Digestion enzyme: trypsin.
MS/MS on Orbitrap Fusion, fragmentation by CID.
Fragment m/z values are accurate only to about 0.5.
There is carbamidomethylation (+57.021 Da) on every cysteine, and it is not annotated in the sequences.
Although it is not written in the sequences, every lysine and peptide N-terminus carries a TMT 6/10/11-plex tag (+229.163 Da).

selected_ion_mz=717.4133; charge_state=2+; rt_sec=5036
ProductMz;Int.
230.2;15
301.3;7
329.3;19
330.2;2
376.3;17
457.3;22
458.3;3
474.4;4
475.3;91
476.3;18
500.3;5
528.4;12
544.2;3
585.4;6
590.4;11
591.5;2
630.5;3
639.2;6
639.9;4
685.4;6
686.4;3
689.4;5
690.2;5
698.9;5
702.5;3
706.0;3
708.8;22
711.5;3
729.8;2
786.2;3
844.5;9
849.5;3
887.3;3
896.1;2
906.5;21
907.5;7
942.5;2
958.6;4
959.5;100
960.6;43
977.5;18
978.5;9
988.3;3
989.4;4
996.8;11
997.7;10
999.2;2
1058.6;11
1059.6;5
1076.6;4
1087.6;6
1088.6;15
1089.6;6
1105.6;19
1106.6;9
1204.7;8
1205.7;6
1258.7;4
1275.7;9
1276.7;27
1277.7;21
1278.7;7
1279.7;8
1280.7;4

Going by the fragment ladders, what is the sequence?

A neutral mass of 1432.812 Da follows from the precursor at m/z 717.4133 with charge 2+.

Here is the y series, read from the C-terminus and starting from water plus a proton (19.018):
y1 376.3: +357.3 = K(+229.16)
y2 475.3: +99.0 = V
y3 590.4: +115.1 = D
y5 849.5: +259.1 = maybe C(+57.02) + V, or M + Q; order not shown
y6 906.5: +57.0 = G
y7 977.5: +71.0 = A
y8 1105.6: +128.1 = Q
From the final y ion to the whole peptide (MH+): 328.2 = V with the terminal +229.16

Starting from a proton (1.007), the b series reads from the N-terminus:
b1 329.3: +328.3 = V with the terminal +229.16
b2 457.3: +128.0 = Q
b3 528.4: +71.1 = A
b4 585.4: +57.0 = G
b6 844.5: +259.1 = maybe C(+57.02) + V, or M + Q; order not shown
b7 959.5: +115.0 = D
b8 1058.6: +99.1 = V
MH+ minus water minus the last b ion: 357.2 = K(+229.16)

The steps fix VQAG<259.1>DVK, where a mass stands for residues that they leave open.

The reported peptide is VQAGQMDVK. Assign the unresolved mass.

- QM: calculated 259.099, observed 259.1
Peptide mass: 1432.811 Da (calculated).

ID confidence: 0.99
Peaks accounted for:
301.3 → a1
329.3 → b1
376.3 → y1
457.3 → b2
475.3 → y2
476.3 → y2 isotope
500.3 → a3
528.4 → b3
585.4 → b4
590.4 → y3
591.5 → y3 isotope
844.5 → b6
849.5 → y5
906.5 → y6
907.5 → y6 isotope
942.5 → b7-NH3
959.5 → b7
960.6 → b7 isotope
977.5 → y7
978.5 → y7 isotope
1058.6 → b8
1059.6 → b8 isotope
1087.6 → y8-H2O
1088.6 → y8-NH3
1089.6 → y8-NH3 isotope
1105.6 → y8
1106.6 → y8 isotope